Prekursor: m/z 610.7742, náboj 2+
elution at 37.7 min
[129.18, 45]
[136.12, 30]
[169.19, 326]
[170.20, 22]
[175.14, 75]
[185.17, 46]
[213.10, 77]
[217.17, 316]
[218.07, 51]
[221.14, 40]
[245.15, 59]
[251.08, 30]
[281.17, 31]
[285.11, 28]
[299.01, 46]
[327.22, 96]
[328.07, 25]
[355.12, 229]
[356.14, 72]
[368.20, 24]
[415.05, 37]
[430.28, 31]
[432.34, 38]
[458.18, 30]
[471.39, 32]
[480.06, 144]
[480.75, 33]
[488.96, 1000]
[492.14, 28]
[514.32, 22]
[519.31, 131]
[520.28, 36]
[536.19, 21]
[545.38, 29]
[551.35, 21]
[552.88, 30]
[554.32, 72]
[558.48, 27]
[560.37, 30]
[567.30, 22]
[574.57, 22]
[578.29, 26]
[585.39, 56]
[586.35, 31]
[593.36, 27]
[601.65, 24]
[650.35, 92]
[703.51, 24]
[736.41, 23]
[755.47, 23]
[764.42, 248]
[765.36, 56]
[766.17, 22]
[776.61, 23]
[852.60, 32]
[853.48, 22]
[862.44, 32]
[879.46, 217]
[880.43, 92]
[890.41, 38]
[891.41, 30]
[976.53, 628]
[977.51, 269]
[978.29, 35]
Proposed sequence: LMPDNMSQER - 0.99
Modifications: none; Chemical formula: C48H81N15O18S2; Calculated mass: 1219.5325 Da; Explained intensity: 59%; Bond coverage: 7 of 9; Termini: one end was not made by the enzyme; Order not shown by the fragments: L1-M2, Q8-E9
Annotation:
[129.18, 45] n/a
[136.12, 30] n/a
[169.19, 326] n/a
[170.20, 22] n/a
[175.14, 75] y1
[185.17, 46] n/a
[213.10, 77] n/a
[217.17, 316] a2
[218.07, 51] n/a
[221.14, 40] n/a
[245.15, 59] b2
[251.08, 30] n/a
[281.17, 31] n/a
[285.11, 28] n/a
[299.01, 46] n/a
[327.22, 96] n/a
[328.07, 25] n/a
[355.12, 229] n/a
[356.14, 72] n/a
[368.20, 24] n/a
[415.05, 37] n/a
[430.28, 31] n/a
[432.34, 38] y3
[458.18, 30] n/a
[471.39, 32] n/a
[480.06, 144] n/a
[480.75, 33] n/a
[488.96, 1000] y8^2
[492.14, 28] n/a
[514.32, 22] n/a
[519.31, 131] y4
[520.28, 36] y4 13C
[536.19, 21] n/a
[545.38, 29] n/a
[551.35, 21] n/a
[552.88, 30] n/a
[554.32, 72] n/a
[558.48, 27] n/a
[560.37, 30] n/a
[567.30, 22] n/a
[574.57, 22] n/a
[578.29, 26] n/a
[585.39, 56] n/a
[586.35, 31] n/a
[593.36, 27] n/a
[601.65, 24] n/a
[650.35, 92] y5
[703.51, 24] n/a
[736.41, 23] n/a
[755.47, 23] n/a
[764.42, 248] y6
[765.36, 56] y6 13C
[766.17, 22] n/a
[776.61, 23] n/a
[852.60, 32] n/a
[853.48, 22] n/a
[862.44, 32] y7-NH3
[879.46, 217] y7
[880.43, 92] y7 13C
[890.41, 38] n/a
[891.41, 30] n/a
[976.53, 628] y8
[977.51, 269] y8 13C
[978.29, 35] n/a

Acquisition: Enzyme used for proteolysis: trypsin. The instrument was Orbitrap Fusion, and the fragmentation method was HCD. Fragment m/z values are accurate only to about 0.5.